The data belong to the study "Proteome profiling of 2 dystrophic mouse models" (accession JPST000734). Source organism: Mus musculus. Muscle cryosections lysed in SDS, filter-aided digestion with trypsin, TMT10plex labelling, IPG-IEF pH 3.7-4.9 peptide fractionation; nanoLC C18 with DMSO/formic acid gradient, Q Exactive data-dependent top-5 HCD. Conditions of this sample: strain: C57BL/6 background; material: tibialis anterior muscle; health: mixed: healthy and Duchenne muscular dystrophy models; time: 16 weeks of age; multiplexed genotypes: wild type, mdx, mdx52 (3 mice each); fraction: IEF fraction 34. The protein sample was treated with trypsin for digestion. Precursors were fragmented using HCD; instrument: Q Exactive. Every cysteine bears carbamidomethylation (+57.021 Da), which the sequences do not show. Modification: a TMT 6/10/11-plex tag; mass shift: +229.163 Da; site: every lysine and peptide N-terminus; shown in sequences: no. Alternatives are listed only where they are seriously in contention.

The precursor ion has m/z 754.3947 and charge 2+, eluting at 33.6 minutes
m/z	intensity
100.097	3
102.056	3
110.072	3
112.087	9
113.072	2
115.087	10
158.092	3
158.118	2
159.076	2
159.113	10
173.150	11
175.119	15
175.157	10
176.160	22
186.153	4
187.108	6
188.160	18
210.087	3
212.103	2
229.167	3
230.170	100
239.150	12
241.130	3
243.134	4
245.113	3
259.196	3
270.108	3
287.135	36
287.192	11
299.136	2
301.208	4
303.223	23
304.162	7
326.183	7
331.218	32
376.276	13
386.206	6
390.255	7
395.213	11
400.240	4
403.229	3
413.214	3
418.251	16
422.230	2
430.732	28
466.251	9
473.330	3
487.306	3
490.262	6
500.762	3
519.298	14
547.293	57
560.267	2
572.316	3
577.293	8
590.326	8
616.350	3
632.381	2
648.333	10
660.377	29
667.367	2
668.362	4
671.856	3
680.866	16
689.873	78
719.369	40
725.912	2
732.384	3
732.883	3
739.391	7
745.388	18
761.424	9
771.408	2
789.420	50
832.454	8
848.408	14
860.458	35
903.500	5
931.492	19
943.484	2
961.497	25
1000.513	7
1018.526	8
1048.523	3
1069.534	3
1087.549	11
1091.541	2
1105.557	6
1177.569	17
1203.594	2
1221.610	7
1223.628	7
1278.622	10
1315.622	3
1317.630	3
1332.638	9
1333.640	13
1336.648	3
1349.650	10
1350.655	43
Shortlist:
- TSELEAASSVRE: 0.99
Mods: only the fixed ones | Theoretical neutral mass: 1506.7729 Da | Explained intensity: 59% | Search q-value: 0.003 | Source protein: Titin (Ttn, A2ASS6) | Protein's organism: Mus musculus | Peptide ends: one end was not made by the enzyme | Order not shown by the fragments: none
Marked peaks:
102.056 → E immonium
112.087 → R-NH3 immonium
159.076 → internal AS
159.113 → internal SV-CO
187.108 → internal SV
230.170 → intact tag
243.134 → internal EL
287.135 → y2-NH3
303.223 → a1
304.162 → y2
331.218 → b1
386.206 → y3-NH3
390.255 → a2
400.240 → b2-H2O
403.229 → y3
418.251 → b2
490.262 → y4
519.298 → a3
547.293 → b3
560.267 → y5-NH3
577.293 → y5
632.381 → a4
648.333 → y6
660.377 → b4
671.856 → b11-H2O++
680.866 → b11++
719.369 → y7
745.388 → prec-H2O++
761.424 → a5
771.408 → b5-H2O
789.420 → b5
848.408 → y8
860.458 → b6
903.500 → a7
931.492 → b7
943.484 → y9-H2O
961.497 → y9
1000.513 → b8-H2O
1018.526 → b8
1087.549 → b9-H2O
1105.557 → b9
1177.569 → y11